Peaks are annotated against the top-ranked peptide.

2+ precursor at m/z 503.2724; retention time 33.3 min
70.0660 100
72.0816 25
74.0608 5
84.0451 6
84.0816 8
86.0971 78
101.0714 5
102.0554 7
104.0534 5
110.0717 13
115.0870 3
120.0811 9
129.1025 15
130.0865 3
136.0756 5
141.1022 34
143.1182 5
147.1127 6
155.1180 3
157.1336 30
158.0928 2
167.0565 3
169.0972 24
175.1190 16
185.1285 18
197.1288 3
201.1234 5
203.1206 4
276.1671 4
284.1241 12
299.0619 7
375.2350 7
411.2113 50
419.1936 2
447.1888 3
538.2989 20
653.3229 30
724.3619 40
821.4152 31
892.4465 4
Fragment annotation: imm(P) at 70.0660, imm(L/I) at 86.0971, y7++ at 411.2113, y6 at 724.3619, internal AP-CO at 141.1022, y7 at 821.4152, y5 at 653.3229, a2 at 157.1336, imm(V) at 72.0816, internal AP at 169.0972, y4 at 538.2989, b2 at 185.1285, y1 at 175.1190, internal PAD at 284.1241, y3 at 375.2350, imm(Y) at 136.0756, imm(T) at 74.0608, internal VT at 201.1234, y2 at 276.1671, y8 at 892.4465, internal PADY at 447.1888, y1-NH3 at 158.0928
What it could be:
* IAPADYVTR | 0.99
Formula: C45H72N12O14
Theoretical neutral mass: 1004.5291 Da
Taxon: Myxococcus xanthus
Residues the ladder does not order: none

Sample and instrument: The sample was sourced from Myxococcus xanthus DK 1622. Conditions of this sample: strain: DK1622 derivative. Digestion of the proteins employed trypsin. For these measurements the instrument was Q Exactive.